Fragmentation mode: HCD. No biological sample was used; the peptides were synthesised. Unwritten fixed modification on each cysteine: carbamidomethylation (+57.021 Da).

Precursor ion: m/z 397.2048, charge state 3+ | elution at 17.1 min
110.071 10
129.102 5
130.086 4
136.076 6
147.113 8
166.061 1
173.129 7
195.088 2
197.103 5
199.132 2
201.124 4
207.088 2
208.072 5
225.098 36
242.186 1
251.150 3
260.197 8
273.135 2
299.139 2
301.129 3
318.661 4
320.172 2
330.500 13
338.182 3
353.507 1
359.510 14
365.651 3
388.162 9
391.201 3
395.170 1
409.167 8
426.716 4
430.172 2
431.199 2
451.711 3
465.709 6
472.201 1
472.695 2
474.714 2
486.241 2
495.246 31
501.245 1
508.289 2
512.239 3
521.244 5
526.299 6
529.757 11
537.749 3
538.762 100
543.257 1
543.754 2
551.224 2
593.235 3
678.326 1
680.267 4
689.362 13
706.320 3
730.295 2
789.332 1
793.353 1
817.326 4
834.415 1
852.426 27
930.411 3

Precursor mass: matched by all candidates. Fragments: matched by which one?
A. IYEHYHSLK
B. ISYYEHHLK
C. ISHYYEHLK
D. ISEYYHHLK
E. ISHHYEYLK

Choice C (ISHYYEHLK). The matched b and y ions number 7 for A, 9 for B, 15 for C, 9 for D and 10 for E.

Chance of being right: 99%
Fragment matches:
110.07 → Imm-H
129.10 → y1-H2O
130.09 → y1-NH3
136.08 → Imm-Y
147.11 → y1
173.13 → a2
197.10 → SH-CO internal
199.13 → y3++
201.12 → b2
207.09 → SH-H2O internal
225.10 → SH internal
242.19 → y2-H2O
251.15 → HL internal
260.20 → y2
273.14 → HY-CO internal
301.13 → HY internal
320.17 → b3-H2O
330.50 → y7+++
338.18 → b3
359.51 → y8+++
388.16 → SHY internal
391.20 → p-H2O+++
426.72 → y6++
430.17 → YEH internal
465.71 → b7++
486.24 → y7-H2O++
495.25 → y7++
501.25 → b4
508.29 → y4-H2O
526.30 → y4
529.76 → y8-H2O++
538.76 → y8++
543.26 → YEHL internal
551.22 → SHYY internal
593.24 → HYYE internal
689.36 → y5
793.35 → b6
834.42 → y6-H2O
852.43 → y6
930.41 → b7